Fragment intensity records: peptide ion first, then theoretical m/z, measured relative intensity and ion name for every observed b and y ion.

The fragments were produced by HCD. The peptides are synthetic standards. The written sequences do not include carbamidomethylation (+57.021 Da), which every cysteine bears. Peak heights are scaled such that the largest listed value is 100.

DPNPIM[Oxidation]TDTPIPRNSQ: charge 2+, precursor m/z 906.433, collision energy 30
147.076 24 y1
213.087 26 b2
327.130 20 b3
424.183 11 b4
504.252 4 y4
537.267 14 b5
601.305 100 y5
684.302 12 b6
743.372 40 y13(2+)
800.393 7 y14(2+)
811.442 58 y7
848.920 5 y15(2+)
900.377 5 b8
912.490 42 y8
1001.424 4 b9
1027.517 20 y9
1128.564 32 y10
1275.600 25 y11
1388.684 4 y12
1485.737 15 y13
1599.780 3 y14

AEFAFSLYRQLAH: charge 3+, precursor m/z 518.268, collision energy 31
156.077 100 y1
201.087 52 b2
227.114 24 y2
340.198 3 y3
348.155 13 b3
394.214 3 y6(2+)
419.193 3 b4
450.756 4 y7(2+)
494.272 26 y8(2+)
567.806 50 y9(2+)
603.325 43 y10(2+)
624.358 5 y5
676.859 62 y11(2+)
741.380 4 y12(2+)
787.421 10 y6
900.505 6 y7
987.537 9 y8
1134.605 5 y9
1205.643 1 y10

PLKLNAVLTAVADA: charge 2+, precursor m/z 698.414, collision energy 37
205.082 100 y2
211.144 27 b2
276.119 31 y3
339.239 36 b3
368.739 20 b7(2+)
375.187 6 y4
425.281 14 b8(2+)
452.323 28 b4
475.805 20 b9(2+)
511.324 36 b10(2+)
560.858 5 b11(2+)
566.366 20 b5
637.403 52 b6
736.472 71 b7
849.556 30 b8
950.603 18 b9
1021.640 60 b10
1120.709 7 b11

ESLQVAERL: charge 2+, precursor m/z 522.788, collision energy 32
217.082 12 b2
288.203 12 y2
330.166 2 b3
358.208 1 y6(2+)
414.751 1 y7(2+)
417.246 16 y3
458.225 4 b4
488.283 97 y4
557.293 1 b5
587.351 100 y5
715.410 61 y6
828.494 17 y7
915.526 6 y8

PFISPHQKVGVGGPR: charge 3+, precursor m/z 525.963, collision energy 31
175.119 2 y1
245.128 68 b2
272.172 2 y2
329.193 2 y3
340.182 3 b6(2+)
358.213 10 b3
385.238 4 y8(2+)
386.215 14 y4
404.211 7 b7(2+)
445.245 6 b4
449.267 4 y9(2+)
468.259 10 b8(2+)
485.283 6 y5
517.793 62 b9(2+)
542.305 51 y6
546.303 2 b10(2+)
566.323 85 y11(2+)
595.838 1 b11(2+)
609.839 53 y12(2+)
624.348 1 b12(2+)
641.373 39 y7
666.381 100 y13(2+)
679.356 8 b6
739.915 96 y14(2+)
769.468 30 y8
807.415 2 b7
897.526 20 y9
1034.578 5 b9
1131.638 3 y11
1218.670 3 y12

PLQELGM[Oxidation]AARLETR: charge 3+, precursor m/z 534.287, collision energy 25
211.144 21 b2
276.167 10 y2
339.203 9 b3
468.245 4 b4
482.256 1 y8(2+)
510.766 17 y9(2+)
567.308 13 y10(2+)
581.329 4 b5
631.830 34 y11(2+)
663.348 7 b12(2+)
695.859 100 y12(2+)
752.401 26 y13(2+)

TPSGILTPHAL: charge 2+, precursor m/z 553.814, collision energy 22
132.102 4 y1
199.108 37 b2
203.139 11 y2
286.140 8 b3
340.198 11 y3
343.161 10 b4
437.251 48 y4
452.748 78 b9(2+)
454.764 13 y9(2+)
456.245 48 b5
488.267 100 b10(2+)
503.290 81 y10(2+)
538.298 56 y5
569.329 34 b6
651.382 65 y6
670.377 22 b7
764.466 9 y7
767.430 3 b8
821.488 19 y8
904.489 10 b9
908.520 46 y9

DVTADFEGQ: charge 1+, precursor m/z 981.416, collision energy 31
147.076 38 y1
204.098 100 y2
215.103 67 b2
316.150 93 b3
333.140 24 y3
387.187 29 b4
480.209 24 y4
502.214 93 b5

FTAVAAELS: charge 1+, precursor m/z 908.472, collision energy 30
106.050 6 y1
249.123 48 b2
320.160 100 b3
419.229 52 b4
490.266 54 b5
561.303 54 b6
690.346 58 b7
803.430 12 b8

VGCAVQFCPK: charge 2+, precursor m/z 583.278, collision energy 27
147.113 6 y1
157.097 13 b2
244.166 37 y2
317.128 49 b3
388.165 41 b4
389.699 3 y6(2+)
404.196 30 y3
487.233 17 b5
505.233 62 y8(2+)
533.744 14 y9(2+)
551.265 46 y4
615.292 6 b6
679.323 100 y5
762.360 5 b7
778.392 95 y6
849.429 90 y7
922.391 5 b8
1009.459 21 y8
1066.481 46 y9

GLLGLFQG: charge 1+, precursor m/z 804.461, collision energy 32
171.113 15 b2
204.098 35 y2
284.197 31 b3
341.218 100 b4
351.166 36 y3
454.302 34 b5
464.250 2 y4
521.272 4 y5
601.371 13 b6
634.356 6 y6
729.429 3 b7

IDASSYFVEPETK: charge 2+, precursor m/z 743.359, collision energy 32
147.113 3 y1
229.118 54 b2
248.160 21 y2
300.155 15 b3
377.203 3 y3
387.187 3 b4
474.256 100 y4
603.298 19 y5
637.283 1 b6
702.367 18 y6
849.435 26 y7
1012.499 14 y8
1099.531 12 y9
1186.563 10 y10
1257.600 8 y11
1372.627 7 y12